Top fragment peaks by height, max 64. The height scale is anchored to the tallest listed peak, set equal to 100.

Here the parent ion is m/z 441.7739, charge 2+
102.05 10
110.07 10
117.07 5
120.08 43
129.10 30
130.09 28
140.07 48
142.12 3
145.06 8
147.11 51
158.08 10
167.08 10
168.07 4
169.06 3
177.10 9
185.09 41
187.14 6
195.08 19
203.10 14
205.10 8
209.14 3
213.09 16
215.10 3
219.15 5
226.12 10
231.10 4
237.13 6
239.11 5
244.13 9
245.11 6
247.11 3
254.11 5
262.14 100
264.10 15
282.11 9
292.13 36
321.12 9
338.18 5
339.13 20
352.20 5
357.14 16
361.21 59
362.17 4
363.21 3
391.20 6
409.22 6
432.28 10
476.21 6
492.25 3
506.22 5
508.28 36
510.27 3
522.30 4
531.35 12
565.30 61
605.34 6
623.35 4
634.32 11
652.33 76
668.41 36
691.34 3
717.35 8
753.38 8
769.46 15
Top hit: LTHVTALK
Reliability: confident, 99%
Theoretical neutral mass: 881.5335 Da
Error: -0.2 ppm
Explained intensity: 21%
Backbone bonds with an ion: 6 of 7
Neutral mass: 881.533 Da
Residues the ladder does not order: T5-A6
Annotation:
102.05 10 none
110.07 10 immonium H
117.07 5 none
120.08 43 none
129.10 30 y1-H2O
130.09 28 y1-NH3
140.07 48 none
142.12 3 none
145.06 8 none
147.11 51 y1
158.08 10 none
167.08 10 none
168.07 4 none
169.06 3 none
177.10 9 none
185.09 41 none
187.14 6 a2
195.08 19 none
203.10 14 none
205.10 8 none
209.14 3 none
213.09 16 none
215.10 3 none
219.15 5 none
226.12 10 none
231.10 4 none
237.13 6 none
239.11 5 none
244.13 9 none
245.11 6 none
247.11 3 none
254.11 5 none
262.14 100 none
264.10 15 none
282.11 9 none
292.13 36 none
321.12 9 none
338.18 5 none
339.13 20 none
352.20 5 b3
357.14 16 none
361.21 59 none
362.17 4 none
363.21 3 none
391.20 6 none
409.22 6 none
432.28 10 y4
476.21 6 none
492.25 3 none
506.22 5 none
508.28 36 none
510.27 3 none
522.30 4 none
531.35 12 y5
565.30 61 none
605.34 6 b6-H2O
623.35 4 b6
634.32 11 none
652.33 76 none
668.41 36 y6
691.34 3 none
717.35 8 none
753.38 8 none
769.46 15 y7
Likely co-fragmented peptide: ETSGFVDK (2+), giving 231.10 (b2), 262.14 (y2), 361.21 (y3), 508.28 (y4), 565.30 (y5), 652.33 (y6), 753.38 (y7)

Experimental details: The peptides come from proteins digested with trypsin. Acquisition instrument: Orbitrap Fusion Lumos.